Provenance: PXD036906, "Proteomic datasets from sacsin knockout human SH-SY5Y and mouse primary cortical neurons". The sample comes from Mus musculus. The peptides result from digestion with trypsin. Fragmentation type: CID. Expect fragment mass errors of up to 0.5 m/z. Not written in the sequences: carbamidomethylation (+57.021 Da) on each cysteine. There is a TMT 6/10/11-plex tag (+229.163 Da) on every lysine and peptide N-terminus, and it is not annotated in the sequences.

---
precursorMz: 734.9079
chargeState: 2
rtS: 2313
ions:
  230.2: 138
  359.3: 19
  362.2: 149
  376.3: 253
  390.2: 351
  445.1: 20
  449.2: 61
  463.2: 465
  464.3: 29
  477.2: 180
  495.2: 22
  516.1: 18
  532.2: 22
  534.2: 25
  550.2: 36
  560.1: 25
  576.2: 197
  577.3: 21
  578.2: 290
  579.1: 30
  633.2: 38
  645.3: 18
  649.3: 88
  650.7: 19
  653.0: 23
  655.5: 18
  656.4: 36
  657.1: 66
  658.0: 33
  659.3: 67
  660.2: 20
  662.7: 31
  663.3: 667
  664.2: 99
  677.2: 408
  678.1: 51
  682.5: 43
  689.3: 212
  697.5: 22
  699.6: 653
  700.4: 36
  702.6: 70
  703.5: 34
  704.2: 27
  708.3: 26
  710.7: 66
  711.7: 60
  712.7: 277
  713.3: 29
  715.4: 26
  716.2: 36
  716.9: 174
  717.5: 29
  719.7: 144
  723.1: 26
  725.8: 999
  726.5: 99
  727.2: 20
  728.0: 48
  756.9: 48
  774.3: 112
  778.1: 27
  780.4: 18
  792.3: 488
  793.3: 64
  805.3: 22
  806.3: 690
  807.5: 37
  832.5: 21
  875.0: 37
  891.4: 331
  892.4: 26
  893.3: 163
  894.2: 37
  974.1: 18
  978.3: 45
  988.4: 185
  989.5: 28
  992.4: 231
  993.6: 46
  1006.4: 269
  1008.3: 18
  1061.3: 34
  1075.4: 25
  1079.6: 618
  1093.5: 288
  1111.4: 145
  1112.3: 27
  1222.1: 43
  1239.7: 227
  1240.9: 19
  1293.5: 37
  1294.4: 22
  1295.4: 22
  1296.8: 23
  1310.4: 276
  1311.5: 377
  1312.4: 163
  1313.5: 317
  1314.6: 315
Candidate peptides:
- CSTVESLSK, 99%
Mods: only the fixed ones; Precursor error: +0.3 ppm; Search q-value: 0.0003; Protein match: S phase cyclin A-associated protein in the ER (Scaper, F8VQ70); Residues: 318-326; Species: Mus musculus
Matched peaks:
ion	m/z
a1	362.2
y1	376.3
b1	390.2
y2-H2O	445.1
a2	449.2
y2	463.2
y2 isotope	464.3
b2	477.2
a3	550.2
b3-H2O	560.1
y3	576.2
y3 isotope	577.3
b3	578.2
b3 isotope	579.1
y4-H2O	645.3
a4	649.3
b4-H2O	659.3
b4-H2O isotope	660.2
y4	663.3
y4 isotope	664.2
b4	677.2
b4 isotope	678.1
precursor-H2O^2	725.8
y5-H2O	774.3
y5	792.3
y5 isotope	793.3
b5	806.3
y6	891.4
y6 isotope	892.4
b6	893.3
b6 isotope	894.2
b7-H2O	988.4
b7-H2O isotope	989.5
y7	992.4
b7	1006.4
b8-H2O	1075.4
y8	1079.6
b8	1093.5